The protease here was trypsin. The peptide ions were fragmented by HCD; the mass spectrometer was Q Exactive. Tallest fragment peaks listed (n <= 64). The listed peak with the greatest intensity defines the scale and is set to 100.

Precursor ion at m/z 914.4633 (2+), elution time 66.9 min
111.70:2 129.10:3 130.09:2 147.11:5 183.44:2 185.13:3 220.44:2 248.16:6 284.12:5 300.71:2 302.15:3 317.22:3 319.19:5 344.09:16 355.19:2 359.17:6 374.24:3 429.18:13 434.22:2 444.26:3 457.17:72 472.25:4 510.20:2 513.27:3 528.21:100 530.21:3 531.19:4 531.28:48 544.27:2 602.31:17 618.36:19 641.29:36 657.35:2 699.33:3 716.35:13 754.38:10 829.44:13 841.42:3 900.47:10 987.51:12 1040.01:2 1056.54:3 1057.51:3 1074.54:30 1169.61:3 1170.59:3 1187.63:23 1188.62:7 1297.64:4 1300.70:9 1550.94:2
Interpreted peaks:
147.11  y1 +K
248.16  y2 +T
319.19  y3 +A
434.22  y4 +D
531.28  y5 +P
602.31  y6 +A
716.35  y7 +N
829.44  y8 +L
900.47  y9 +A
987.51  y10 +S
1074.54  y11 +S
1187.63  y12 +L
1300.70  y13 +L
344.09  b3 +C(+39.99)AE
457.17  b4 +L
528.21  b5 +A
641.29  b6 +L
754.38  b7 +L
841.42  b8 +S
1297.64  b13
129.10  y1-H2O
130.09  y1-NH3
513.27  y5-H2O
699.33  y7-NH3
1056.54  y11-H2O
1057.51  y11-NH3
1169.61  y12-H2O
1170.59  y12-NH3
510.20  b5-H2O
429.18  a4
185.13  internal LA
284.12  internal APD
Proposed sequence: C(+39.99)AELALLSSALNAPDATK
Estimated confidence: 70%
Measured neutral mass: 1826.912 Da